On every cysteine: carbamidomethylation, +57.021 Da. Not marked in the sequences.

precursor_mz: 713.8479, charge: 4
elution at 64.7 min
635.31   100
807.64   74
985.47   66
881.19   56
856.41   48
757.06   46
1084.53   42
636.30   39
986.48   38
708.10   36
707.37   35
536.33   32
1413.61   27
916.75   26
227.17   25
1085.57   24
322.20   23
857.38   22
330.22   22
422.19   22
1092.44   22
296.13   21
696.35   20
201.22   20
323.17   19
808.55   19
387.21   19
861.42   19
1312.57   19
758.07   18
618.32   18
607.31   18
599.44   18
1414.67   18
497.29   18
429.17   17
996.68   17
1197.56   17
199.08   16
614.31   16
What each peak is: y2 (322.20); b4 (422.19); y7 2+ (429.17); b5 (536.33); y10 2+ (599.44); a6 (607.31); y4 (614.31); b6-NH3 (618.32); b6 (635.31); b6 13C (636.30); y12 2+ (707.37); y13 2+ (757.06); y14 2+ (807.64); y7 (856.41); y7 13C (857.38); b8 (861.42); y15 2+ (881.19); y16 2+ (916.75); y8 (985.47); y8 13C (986.48); y17 2+ (996.68); y9 (1084.53); y9 13C (1085.57); b10 (1092.44); y10 (1197.56); y11 (1312.57); y12 (1413.61); y12 13C (1414.67)
Peptide: ANHVNVPECAFTVTDLVEGGKYEFR
Match probability: 0.99
Mods: only the fixed ones
Theoretical neutral mass: 2851.3599 Da
Mass error: +0.9 ppm
Share of listed intensity explained: 78%
Bond coverage: 16 of 24
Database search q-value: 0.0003
Protein match: Titin (TTN, Q8WZ42)
Species: Homo sapiens

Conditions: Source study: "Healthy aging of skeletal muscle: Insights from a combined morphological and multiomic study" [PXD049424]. Source species: Homo sapiens. The sample was digested using trypsin. Fragment spectra were generated by HCD and measured on Orbitrap Fusion Lumos. Fragment m/z values are accurate only to about 0.5.